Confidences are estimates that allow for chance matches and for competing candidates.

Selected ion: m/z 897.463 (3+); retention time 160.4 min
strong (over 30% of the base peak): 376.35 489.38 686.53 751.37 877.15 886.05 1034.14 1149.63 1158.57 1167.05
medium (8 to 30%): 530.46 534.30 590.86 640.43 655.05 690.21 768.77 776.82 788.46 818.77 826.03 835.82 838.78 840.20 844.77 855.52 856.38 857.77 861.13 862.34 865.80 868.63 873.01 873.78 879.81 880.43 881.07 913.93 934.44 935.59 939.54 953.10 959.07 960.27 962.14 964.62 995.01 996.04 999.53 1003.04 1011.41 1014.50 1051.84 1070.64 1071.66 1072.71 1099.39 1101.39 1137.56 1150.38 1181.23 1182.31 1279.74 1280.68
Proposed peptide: [TMT6plex]-M[Oxidation]YDISPDLVVDEGFIDM[Oxidation]LK[TMT6plex] - 0.99
Formula: C115[13C]8H194N22[15N]2O38S2
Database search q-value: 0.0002
Source protein: Adaptor protein complex 1/2 (AP-1/2) (PAPYR_2423, A0ABQ8UQC8)
Location: 149-167
Protein's organism: Paratrimastix pyriformis
Observed mass: 2689.367 Da
Order not fixed by the main ion series: M1-I4, P6-V9, D11-G13, D16-M17
What each peak is: 376.35 is y1 | 751.37 is y4 | 489.38 is y2 | 690.21 is b10^2 | 640.43 is b9^2 | 934.44 is b6-H2O | 855.52 is b5 | 1279.74 is b9 | 1280.68 is b9 13C | 913.93 is b14^2 | 1011.41 is y6 | 962.14 is y15^2

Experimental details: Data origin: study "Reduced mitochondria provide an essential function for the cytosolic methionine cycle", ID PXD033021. Species: Paratrimastix pyriformis. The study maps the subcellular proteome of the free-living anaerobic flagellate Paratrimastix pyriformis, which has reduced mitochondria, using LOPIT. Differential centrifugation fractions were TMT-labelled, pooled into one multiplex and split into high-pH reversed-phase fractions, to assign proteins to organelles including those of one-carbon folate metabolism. Conditions of this sample: material: cells; tmt channels: differential centrifugation subcellular fractions (LOPIT). The peptides come from proteins digested with trypsin. The measurements used Orbitrap Fusion as the mass spectrometer and CID for fragmentation. Fragment tolerance: 0.5 m/z.